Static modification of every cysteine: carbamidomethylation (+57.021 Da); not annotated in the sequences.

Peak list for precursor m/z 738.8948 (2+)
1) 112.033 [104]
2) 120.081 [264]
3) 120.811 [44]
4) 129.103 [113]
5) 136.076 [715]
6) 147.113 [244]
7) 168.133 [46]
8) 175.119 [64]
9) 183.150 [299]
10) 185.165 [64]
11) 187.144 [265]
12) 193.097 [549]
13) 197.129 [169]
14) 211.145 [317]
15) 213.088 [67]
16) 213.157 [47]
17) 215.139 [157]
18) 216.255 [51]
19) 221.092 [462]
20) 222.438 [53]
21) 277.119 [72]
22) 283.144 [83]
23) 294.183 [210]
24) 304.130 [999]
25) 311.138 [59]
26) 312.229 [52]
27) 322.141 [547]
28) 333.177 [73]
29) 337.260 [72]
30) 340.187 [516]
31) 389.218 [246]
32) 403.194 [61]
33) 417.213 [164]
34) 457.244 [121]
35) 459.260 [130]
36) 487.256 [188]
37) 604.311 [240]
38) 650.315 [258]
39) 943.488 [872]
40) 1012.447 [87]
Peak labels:
147.113,y1
294.183,y2
457.244,y3
604.311,y4
943.488,y7
221.092,b2
322.141,b3
129.103,y1-H2O
304.130,b3-H2O
417.213,b4-H2O
193.097,a2
183.150,int. PL-CO
187.144,int. TL-CO
197.129,int. VP
211.145,int. PL
215.139,int. TL
277.119,int. EF
283.144,int. FY-CO
311.138,int. FY
340.187,int. PLE
487.256,int. PLEF
650.315,int. PLEFY
120.081,imm. F
136.076,imm. Y
Ranking: {"GYTLVPLEFYFK": 0.99}
PTMs: none
Mass error: +3.4 ppm
Cleavages seen: 7 of 11
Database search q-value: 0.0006
Neutral mass: 1475.775 Da
Order not shown by the fragments: G1-Y2, L4-V5, P6-E8

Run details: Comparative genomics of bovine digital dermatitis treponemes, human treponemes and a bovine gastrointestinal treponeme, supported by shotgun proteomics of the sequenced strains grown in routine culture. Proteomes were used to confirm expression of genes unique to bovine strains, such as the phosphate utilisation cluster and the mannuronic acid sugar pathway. Sample details: organism: Treponema pedis; material: cell pellet. The protease used was trypsin. Spectra were acquired on Q Exactive.